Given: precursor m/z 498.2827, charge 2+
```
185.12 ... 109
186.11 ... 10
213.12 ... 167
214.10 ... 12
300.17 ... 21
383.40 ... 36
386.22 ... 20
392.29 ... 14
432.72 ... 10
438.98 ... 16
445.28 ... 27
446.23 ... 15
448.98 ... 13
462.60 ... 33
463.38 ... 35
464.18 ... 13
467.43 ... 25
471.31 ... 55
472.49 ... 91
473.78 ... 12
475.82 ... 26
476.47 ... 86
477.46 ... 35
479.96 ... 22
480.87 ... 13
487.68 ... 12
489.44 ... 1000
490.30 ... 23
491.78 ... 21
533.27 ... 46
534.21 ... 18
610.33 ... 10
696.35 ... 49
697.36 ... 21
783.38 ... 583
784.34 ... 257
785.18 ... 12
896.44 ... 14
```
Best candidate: VLSYFPAAK, probability 0.99
Calculated monoisotopic mass: 994.5488 Da | Precursor error: +2.1 ppm | Explained intensity: 80% | Observed mass: 994.551 Da | Residues whose order the peaks leave open: V1-L2, P6-K9
What each peak is: a2 185.12; b2 213.12; b3 300.17; y4 386.22; b4-H2O 445.28; b4 463.38; b4 isotope 464.18; precursor-H2O 2+ 489.44; y5 533.27; y5 isotope 534.21; b5 610.33; y6 696.35; y6 isotope 697.36; y7 783.38; y7 isotope 784.34

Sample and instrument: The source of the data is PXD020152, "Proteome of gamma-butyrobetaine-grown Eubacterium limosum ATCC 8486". The sample was sourced from Eubacterium limosum. Sample details: strain: ATCC 8486; genome: CP019962.1; material: cells; treatment: gamma-butyrobetaine as growth substrate; dose: 50 mM; medium: defined anaerobic low salt medium. Digest: trypsin. Instrument | Orbitrap Fusion. Expect fragment mass errors of up to 0.5 m/z.